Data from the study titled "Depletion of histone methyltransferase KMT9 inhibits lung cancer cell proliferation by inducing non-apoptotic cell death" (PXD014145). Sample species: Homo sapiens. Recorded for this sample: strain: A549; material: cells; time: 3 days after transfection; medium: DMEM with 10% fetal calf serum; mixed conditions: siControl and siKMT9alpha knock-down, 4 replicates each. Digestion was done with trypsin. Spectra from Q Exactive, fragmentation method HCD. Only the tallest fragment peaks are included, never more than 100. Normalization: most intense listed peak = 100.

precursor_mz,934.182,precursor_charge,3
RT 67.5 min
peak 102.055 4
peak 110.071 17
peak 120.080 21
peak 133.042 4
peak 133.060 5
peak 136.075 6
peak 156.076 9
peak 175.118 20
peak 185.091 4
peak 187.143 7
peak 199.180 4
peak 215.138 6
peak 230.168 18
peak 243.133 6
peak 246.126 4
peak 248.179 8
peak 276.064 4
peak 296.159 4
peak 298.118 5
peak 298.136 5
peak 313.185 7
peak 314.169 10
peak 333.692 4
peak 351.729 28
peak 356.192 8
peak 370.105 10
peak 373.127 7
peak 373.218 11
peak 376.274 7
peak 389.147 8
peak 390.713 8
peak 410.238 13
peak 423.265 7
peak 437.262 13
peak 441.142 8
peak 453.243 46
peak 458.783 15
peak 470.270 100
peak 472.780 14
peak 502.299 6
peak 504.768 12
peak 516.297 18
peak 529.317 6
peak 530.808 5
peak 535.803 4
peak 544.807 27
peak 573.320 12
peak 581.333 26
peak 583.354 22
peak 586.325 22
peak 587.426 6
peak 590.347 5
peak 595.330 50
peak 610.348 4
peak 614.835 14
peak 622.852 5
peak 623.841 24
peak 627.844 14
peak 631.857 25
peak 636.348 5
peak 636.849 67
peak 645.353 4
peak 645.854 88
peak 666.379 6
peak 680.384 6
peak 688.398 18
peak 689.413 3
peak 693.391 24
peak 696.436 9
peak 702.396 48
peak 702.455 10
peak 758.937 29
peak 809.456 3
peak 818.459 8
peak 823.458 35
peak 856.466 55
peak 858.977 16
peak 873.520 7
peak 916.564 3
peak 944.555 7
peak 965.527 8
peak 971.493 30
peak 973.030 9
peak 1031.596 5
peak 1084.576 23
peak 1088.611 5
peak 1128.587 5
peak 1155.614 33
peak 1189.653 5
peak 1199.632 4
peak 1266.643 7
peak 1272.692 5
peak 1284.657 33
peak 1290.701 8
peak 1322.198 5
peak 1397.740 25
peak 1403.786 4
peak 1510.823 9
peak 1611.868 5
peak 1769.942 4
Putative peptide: (tmt)-K(tmt)DGNASGTTLLEALDC(cam)ILPPTR (0.99)
Molecular formula: C115[13C]8H208N30[15N]2O39S
Share of listed intensity explained: 72%
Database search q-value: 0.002
Observed mass: 2799.524 Da
Stretches of unproven order: G3-N4, P20-T21
Assignments: 470.270 = y4, 645.854 = b9++, 636.849 = b9-H2O++, 856.466 = y7, 595.330 = b8++, 702.396 = b10++, 453.243 = y4-NH3, 823.458 = b12++, 1155.614 = y10, 1284.657 = y11, 971.493 = y8, 758.937 = b11++, 351.729 = b2++, 544.807 = b7++, 1397.740 = y12, 693.391 = b10-H2O++, 1084.576 = y9, 586.325 = b8-H2O++, 583.354 = y5, 175.118 = y1, 230.168 = cleaved tag, 516.297 = b6++, 858.977 = b13++, 472.780 = b5++, 437.262 = b4++, 373.218 = y3, 702.455 = b2, 314.169 = int. LEA, 696.436 = y6, 1510.823 = y13, 973.030 = b15++, 389.147 = int. LDC(cam), 356.192 = y3-NH3, 1290.701 = b9, 944.555 = b5, 873.520 = b4, 1266.643 = y11-H2O, 187.143 = int. TL-CO, 215.138 = int. TL, 243.133 = int. LE, 587.426 = b1, 1272.692 = b9-H2O, 1611.868 = y14, 1088.611 = b7, 1189.653 = b8, 1403.786 = b10, 1769.942 = y16, 133.042 = imm(C(cam)), 276.064 = int. DC(cam), 102.055 = imm(E), 296.159 = int. PPT, 535.803 = b7-H2O++, 916.564 = a5